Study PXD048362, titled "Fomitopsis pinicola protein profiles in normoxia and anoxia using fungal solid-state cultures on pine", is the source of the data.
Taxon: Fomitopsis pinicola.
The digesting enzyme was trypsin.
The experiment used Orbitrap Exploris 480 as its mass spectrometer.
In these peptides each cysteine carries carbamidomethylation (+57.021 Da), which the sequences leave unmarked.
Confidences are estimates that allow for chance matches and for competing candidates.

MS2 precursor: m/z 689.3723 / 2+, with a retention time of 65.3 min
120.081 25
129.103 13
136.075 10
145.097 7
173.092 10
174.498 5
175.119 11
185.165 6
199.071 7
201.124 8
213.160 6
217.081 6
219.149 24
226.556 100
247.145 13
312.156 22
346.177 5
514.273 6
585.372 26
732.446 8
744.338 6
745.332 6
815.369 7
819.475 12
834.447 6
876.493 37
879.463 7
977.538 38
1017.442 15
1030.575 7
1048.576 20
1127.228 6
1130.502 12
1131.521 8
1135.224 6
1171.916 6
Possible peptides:
1) ESLATGSFPITVR | 0.99
Elemental formula: C61H100N16O20; Calculated monoisotopic mass: 1376.7300 Da; Precursor mass error: +0.0 ppm; Cleavages seen: 8 of 12; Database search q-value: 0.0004; Order not fixed by the main ion series: E1-S2, P9-V12
Fragment matches:
120.081 25 imm. F
129.103 13 ?
136.075 10 ?
145.097 7 int(AT-CO)
173.092 10 int(AT)
174.498 5 ?
175.119 11 y1
185.165 6 ?
199.071 7 b2-H2O
201.124 8 int(SL)
213.160 6 ?
217.081 6 b2
219.149 24 ?
226.556 100 ?
247.145 13 ?
312.156 22 b3-H2O
346.177 5 ?
514.273 6 ?
585.372 26 y5
732.446 8 y6
744.338 6 ?
745.332 6 ?
815.369 7 ?
819.475 12 y7
834.447 6 ?
876.493 37 y8
879.463 7 ?
977.538 38 y9
1017.442 15 ?
1030.575 7 y10-H2O
1048.576 20 y10
1127.228 6 ?
1130.502 12 ?
1131.521 8 ?
1135.224 6 ?
1171.916 6 ?